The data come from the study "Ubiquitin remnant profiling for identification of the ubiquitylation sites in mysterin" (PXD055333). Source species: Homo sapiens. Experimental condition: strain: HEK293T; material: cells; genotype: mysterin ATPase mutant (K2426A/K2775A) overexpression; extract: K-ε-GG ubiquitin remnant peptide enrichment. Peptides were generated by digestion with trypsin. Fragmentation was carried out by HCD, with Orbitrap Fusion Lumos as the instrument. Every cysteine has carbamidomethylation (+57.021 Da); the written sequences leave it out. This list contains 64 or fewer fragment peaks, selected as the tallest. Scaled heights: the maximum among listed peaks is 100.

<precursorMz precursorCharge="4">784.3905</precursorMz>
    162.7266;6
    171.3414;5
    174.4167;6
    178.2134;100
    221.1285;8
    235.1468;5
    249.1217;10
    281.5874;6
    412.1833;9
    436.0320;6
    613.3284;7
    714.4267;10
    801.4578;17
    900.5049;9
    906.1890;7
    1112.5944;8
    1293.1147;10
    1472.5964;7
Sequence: TFYVQADSPEEMHSWIK[GG]AVSGAIVAQR (tentative)
Assignments: a2 at 221.1285; b2 at 249.1217; b3 at 412.1833; y7 at 714.4267; y8 at 801.4578